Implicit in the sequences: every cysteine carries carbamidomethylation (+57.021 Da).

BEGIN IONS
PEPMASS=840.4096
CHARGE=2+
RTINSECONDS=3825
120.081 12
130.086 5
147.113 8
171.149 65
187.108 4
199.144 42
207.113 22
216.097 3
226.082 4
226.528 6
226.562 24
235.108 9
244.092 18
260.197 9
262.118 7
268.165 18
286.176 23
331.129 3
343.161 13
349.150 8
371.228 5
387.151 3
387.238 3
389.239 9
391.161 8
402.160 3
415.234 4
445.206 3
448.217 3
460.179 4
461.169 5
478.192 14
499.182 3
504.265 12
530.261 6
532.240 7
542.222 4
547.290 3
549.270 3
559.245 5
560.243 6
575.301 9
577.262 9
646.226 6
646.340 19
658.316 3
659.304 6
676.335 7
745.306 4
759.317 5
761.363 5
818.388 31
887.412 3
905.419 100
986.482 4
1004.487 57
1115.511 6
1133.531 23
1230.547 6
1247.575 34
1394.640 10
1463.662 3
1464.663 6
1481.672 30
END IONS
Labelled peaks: 147.11: y1, 260.20: y2, 389.24: y3, 504.27: y4, 575.30: y5, 646.34: y6, 761.36: y7, 818.39: y8, 905.42: y9, 1004.49: y10, 1133.53: y11, 1247.58: y12, 1394.64: y13, 1481.67: y14, 199.14: b2, 286.18: b3, 547.29: b5, 676.34: b6, 130.09: y1-NH3, 371.23: y3-H2O, 887.41: y9-H2O, 986.48: y10-H2O, 1115.51: y11-H2O, 1230.55: y12-NH3, 1463.66: y14-H2O, 268.17: b3-H2O, 415.23: b4-H2O, 530.26: b5-NH3, 658.32: b6-H2O, 659.30: b6-NH3, 171.15: a2, 187.11: internal-VS, 207.11: internal-SF-CO, 216.10: internal-NE-CO, 226.08: internal-NE-H2O, 235.11: internal-SF, 244.09: internal-NE, 262.12: internal-FN, 343.16: internal-NEV, 349.15: internal-SFN, 387.15: internal-AADE, 391.16: internal-FNE, 448.22: internal-VSFN, 478.19: internal-SFNE, 120.08: Imm-F, 1464.66: y14-H2O isotope
Suggested sequence: VVSFNEVSGDAADEIK
Reliability: confident
Also possible: -
Mods: none | Calculated monoisotopic mass: 1678.8050 Da | Matched intensity: 87% | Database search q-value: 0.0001

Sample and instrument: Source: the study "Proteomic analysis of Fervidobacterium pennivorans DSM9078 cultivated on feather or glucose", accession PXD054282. The sample was prepared from Fervidobacterium pennivorans DSM 9078. Experimental condition: strain: DSM 9078; genome: CP003260. enzyme=trypsin. The measurements were made on Orbitrap Exploris 480.